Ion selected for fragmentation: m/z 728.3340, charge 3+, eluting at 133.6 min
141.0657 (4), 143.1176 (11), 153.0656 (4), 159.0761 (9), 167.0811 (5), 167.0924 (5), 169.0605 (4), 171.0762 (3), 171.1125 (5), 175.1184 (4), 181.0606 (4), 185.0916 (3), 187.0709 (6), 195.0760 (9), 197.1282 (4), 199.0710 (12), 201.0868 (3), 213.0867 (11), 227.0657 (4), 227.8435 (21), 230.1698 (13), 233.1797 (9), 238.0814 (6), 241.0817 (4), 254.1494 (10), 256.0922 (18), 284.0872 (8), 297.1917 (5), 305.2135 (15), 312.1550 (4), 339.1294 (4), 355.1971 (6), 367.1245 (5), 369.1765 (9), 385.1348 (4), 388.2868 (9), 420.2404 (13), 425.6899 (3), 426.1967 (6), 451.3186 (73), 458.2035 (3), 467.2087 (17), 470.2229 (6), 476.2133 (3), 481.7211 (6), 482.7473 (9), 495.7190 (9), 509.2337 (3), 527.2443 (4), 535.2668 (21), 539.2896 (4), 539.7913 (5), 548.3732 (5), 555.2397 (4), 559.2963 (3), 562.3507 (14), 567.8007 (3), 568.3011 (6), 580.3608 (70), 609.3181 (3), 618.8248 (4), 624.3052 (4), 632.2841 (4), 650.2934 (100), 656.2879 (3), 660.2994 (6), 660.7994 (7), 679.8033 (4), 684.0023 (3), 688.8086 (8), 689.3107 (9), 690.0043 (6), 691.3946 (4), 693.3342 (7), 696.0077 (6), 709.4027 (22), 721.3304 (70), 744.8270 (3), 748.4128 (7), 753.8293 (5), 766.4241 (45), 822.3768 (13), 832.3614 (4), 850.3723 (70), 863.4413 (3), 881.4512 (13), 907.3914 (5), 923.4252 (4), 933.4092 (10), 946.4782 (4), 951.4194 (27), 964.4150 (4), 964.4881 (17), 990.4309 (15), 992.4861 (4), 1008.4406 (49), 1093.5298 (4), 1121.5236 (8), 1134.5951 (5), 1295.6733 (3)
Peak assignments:
451.32,y1 +K[TMTpro]
580.36,y2 +E
709.40,y3 +E
766.42,y4 +G
881.45,y5 +D
420.24,b1 +[TMTpro]-D
535.27,b2 +D
650.29,b3 +D
721.33,b4 +A
850.37,b5 +E
951.42,b6 +T
1008.44,b7 +G
1121.52,b8 +L
562.35,y2-H2O
691.39,y3-H2O
748.41,y4-H2O
863.44,y5-H2O
964.49,y6-H3PO4
482.75,y6-H3PO4++
539.29,y7-H3PO4++
1134.60,y8-H3PO4
567.80,y8-H3PO4++
632.28,b3-H2O
832.36,b5-H2O
933.41,b6-H2O
990.43,b7-H2O
693.33,a4
822.38,a5
923.43,a6
1093.53,a8
141.07,int. TG-H2O
143.12,int. GL-CO
159.08,int. TG
171.11,int. GL
187.07,int. DA
201.09,int. AE
305.21,tag ion
539.79,y7-H3PO4++ M+1
Ranking: {"[TMTpro]-DDDAETGLT[Phospho]DGEEK[TMTpro]": "99%"}
Chemical formula: C74[13C]14H142N17[15N]4O40P
Precursor error: -0.5 ppm
Bonds covered: 13 of 13
From protein: Synaptotagmin-1 (SYT1, P21579)
Residues: 121-134
Species: Homo sapiens
Order not fixed by the main ion series: none

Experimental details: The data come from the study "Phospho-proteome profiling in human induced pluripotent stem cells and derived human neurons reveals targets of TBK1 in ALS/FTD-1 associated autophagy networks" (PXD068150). In terms of species, the sample is from Homo sapiens. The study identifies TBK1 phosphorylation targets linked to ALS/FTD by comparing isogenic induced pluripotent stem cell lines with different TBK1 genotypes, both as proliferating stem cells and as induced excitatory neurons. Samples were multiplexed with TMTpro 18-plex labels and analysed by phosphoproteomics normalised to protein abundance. Cell pellets lysed in guanidine HCl, reduced, alkylated, LysC/trypsin digested, TMTpro 18-plex labelled and pooled; TiO2 phosphopeptide enrichment with flow-through kept; high-pH reversed-phase fractionation; Orbitrap LC-MS/MS with HCD MS2. The sample: method: TMTpro 18-plex, Orbitrap HCD MS2. Digested with trypsin. The fragments were produced by HCD.